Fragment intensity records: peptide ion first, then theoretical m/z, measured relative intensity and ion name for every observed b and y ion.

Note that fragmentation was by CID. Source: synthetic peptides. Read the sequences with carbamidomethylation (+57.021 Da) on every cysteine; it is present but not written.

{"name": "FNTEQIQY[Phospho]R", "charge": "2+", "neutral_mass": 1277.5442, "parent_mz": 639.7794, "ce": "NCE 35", "peak_mz": [262.119,330.149,363.166,394.179,418.149,492.209,509.224,546.207,566.245,620.267,659.291,733.352,787.350,861.410,916.392,1017.440,1104.440,1131.483], "i": [32,1,16,5,64,23,32,100,22,52,78,35,27,20,28,68,9,11], "annotation": ["b2+","y4++","b3+","y5++","y2+","b4+","y7++","y3+","y8++","b5+","y4+","b6+","y5+","b7+","y6+","y7+","b8+","y8+"]}

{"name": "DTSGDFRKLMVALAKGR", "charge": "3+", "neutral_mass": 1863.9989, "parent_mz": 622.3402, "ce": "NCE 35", "peak_mz": [217.082,232.140,272.682,308.200,357.735,360.235,361.135,423.255,431.272,454.217,476.162,479.797,510.759,544.357,576.279,615.394,661.332,695.429,714.462,717.874,752.943,779.332,781.453,817.440,824.969,845.503,875.493,907.427,958.587,1020.511,1151.551], "i": [8,4,2,6,6,16,4,8,46,2,6,10,20,58,16,38,14,66,34,8,22,4,32,12,100,26,4,8,4,4,2], "annotation": ["b2+","y2+","y5++","y6++","y7++","y3+","b4+","y8++","y4+","b8++","b5+","y9++","b9++","y5+","b10++","y6+","b12++","y12++","y7+","b13++","y13++","b7+","y14++","b15++","y15++","y8+","y16++","b8+","y9+","b9+","b10+"]}

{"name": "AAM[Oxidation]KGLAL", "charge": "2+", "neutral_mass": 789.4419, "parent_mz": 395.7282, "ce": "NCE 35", "peak_mz": [132.102,143.081,203.139,251.173,290.117,294.662,316.223,324.691,330.181,360.210,373.245,418.212,475.233,501.340,588.317,648.375,659.354,719.412], "i": [38,14,30,5,6,2,18,16,39,26,23,4,1,20,48,61,100,2], "annotation": ["y1+","b2+","y2+","y5++","b3+","b6++","y3+","y6++","b7++","y7++","y4+","b4+","b5+","y5+","b6+","y6+","b7+","y7+"]}

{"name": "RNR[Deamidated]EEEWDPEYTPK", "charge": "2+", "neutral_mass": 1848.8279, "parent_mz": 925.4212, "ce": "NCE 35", "peak_mz": [345.213,508.277,686.322,734.372,753.318,790.349,803.842,815.364,847.371,849.399,852.368,1001.444,1035.478,1116.470,1164.521,1342.566,1505.629,1606.677], "i": [2,5,2,100,1,3,1,4,33,3,2,3,4,75,3,6,3,7], "annotation": ["y3+","y4+","b5+","y6+","b11++","y12++","b12++","b6+","y13++","y7+","b13++","b7+","y8+","b8+","y9+","b10+","b11+","b12+"]}

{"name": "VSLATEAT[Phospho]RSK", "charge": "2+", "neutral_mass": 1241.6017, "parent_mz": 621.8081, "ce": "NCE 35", "peak_mz": [187.108,234.145,300.192,321.652,371.229,386.173,390.246,436.697,472.216,472.277,505.239,528.758,548.755,571.260,601.319,642.297,672.356,771.340,853.370,872.387,943.424,1009.471,1056.509,1096.503], "i": [3,7,20,2,37,2,59,24,19,36,8,100,31,20,65,15,13,29,3,47,22,19,6,56], "annotation": ["b2+","y2+","b3+","y5++","b4+","y6++","y3+","y7++","y8++","b5+","b9++","y9++","b10++","y4+","b6+","y5+","b7+","y6+","b8+","y7+","y8+","b9+","y9+","b10+"]}

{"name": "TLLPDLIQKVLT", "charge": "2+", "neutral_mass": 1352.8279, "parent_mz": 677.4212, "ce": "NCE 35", "peak_mz": [215.139,233.150,328.223,460.313,511.816,513.813,540.303,561.350,570.355,588.372,617.892,653.387,701.456,766.471,894.529,1022.624,1026.619,1121.693], "i": [5,6,6,2,18,13,2,83,9,3,100,5,2,5,3,6,10,29], "annotation": ["b2+","y2+","b3+","y4+","b9++","y9++","b5+","b10++","y10++","y5+","b11++","b6+","y6+","b7+","b8+","b9+","y9+","b10+"]}

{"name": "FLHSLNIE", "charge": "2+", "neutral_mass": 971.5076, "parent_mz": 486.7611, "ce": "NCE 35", "peak_mz": [148.060,243.129,261.145,356.692,375.187,398.219,413.235,575.304,598.335,712.362,825.446], "i": [24,1,26,4,4,6,48,2,7,51,100], "annotation": ["y1+","b4++","y2+","b6++","y3+","b3+","b7++","y5+","b5+","y6+","y7+"]}

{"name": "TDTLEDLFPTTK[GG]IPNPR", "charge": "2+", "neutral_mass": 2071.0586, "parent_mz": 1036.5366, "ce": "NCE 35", "peak_mz": [483.267,560.256,596.352,675.283,788.367,838.489,900.954,928.499,935.436,939.537,1137.637,1234.584,1284.706,1397.790,1476.722,1512.817,1589.806,1641.859,1800.901], "i": [21,2,8,3,7,6,1,9,17,3,100,2,26,5,3,5,9,1,2], "annotation": ["y4+","b5+","y5+","b6+","b7+","y6+","b15++","y15++","b8+","y7+","y9+","b11+","y10+","y11+","b12+","y12+","b13+","y13+","b15+"]}

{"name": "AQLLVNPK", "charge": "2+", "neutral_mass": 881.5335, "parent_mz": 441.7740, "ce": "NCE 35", "peak_mz": [200.103,244.166,313.187,358.208,406.255,426.271,457.277,525.340,570.361,639.382,683.445], "i": [41,4,23,14,3,13,23,8,43,3,100], "annotation": ["b2+","y2+","b3+","y3+","y7++","b4+","y4+","b5+","y5+","b6+","y6+"]}

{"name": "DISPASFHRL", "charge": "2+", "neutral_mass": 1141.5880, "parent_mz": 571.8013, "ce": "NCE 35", "peak_mz": [229.118,288.203,316.150,330.185,365.703,413.203,414.230,425.262,457.746,484.240,506.254,514.288,659.362,718.341,730.399,827.452,855.400,914.484], "i": [8,6,6,1,4,2,85,10,100,2,10,28,19,2,8,40,4,16], "annotation": ["b2+","y2+","b3+","y5++","y6++","b4+","y7++","y3+","y8++","b5+","b9++","y9++","y5+","b7+","y6+","y7+","b8+","y8+"]}